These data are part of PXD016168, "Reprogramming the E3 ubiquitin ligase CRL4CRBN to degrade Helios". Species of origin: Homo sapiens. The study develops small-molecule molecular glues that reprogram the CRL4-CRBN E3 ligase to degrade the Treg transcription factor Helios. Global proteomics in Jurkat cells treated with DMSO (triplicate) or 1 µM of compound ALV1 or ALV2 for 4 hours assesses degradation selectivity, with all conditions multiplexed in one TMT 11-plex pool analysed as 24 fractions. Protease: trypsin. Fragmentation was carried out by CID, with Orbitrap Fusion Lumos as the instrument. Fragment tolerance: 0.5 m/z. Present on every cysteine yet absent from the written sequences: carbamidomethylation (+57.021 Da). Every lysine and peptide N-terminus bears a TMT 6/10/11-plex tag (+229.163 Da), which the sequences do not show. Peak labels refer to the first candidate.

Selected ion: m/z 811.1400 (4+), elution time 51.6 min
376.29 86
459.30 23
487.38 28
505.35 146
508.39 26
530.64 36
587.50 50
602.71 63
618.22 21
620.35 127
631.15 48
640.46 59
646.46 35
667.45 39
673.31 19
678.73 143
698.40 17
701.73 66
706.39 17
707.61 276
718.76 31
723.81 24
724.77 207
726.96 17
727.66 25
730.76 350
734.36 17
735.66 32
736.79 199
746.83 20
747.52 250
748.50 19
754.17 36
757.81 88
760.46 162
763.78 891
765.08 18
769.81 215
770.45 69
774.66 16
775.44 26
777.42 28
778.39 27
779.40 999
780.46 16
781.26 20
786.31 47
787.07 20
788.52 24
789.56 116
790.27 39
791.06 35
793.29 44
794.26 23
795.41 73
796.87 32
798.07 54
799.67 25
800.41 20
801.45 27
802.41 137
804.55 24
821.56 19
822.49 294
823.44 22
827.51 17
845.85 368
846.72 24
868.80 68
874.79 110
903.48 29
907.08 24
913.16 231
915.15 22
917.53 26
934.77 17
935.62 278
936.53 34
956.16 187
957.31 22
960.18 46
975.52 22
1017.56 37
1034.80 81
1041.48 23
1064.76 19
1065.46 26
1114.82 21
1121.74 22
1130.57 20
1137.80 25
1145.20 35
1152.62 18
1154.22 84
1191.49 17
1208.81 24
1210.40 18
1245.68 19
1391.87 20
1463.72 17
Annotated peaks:
y1	376.29
y2-H2O	487.38
y2	505.35
y3	620.35
b15^3	678.73
b17-H2O^3	730.76
b17^3	736.79
b18-H2O^3	763.78
b18^3	769.81
b5-H2O	777.42
b5	795.41
y5-H2O	804.55
y5	822.49
y5 M+1	823.44
b20^3	845.85
b21^3	874.79
b13^2	903.48
b22^3	913.16
y6-H2O	917.53
y6	935.62
y6 M+1	936.53
b23^3	956.16
b14^2	960.18
y7 or y16^2	1034.80
y8	1121.74
b18^2	1154.22
y9	1208.81
Putative peptide: CGQGYHQLCHTPHIDSSVIDSDEK, probability 0.99
Modifications: only the fixed ones | Protein's organism: Homo sapiens | Residues whose order the peaks leave open: C1-Y5, H6-H13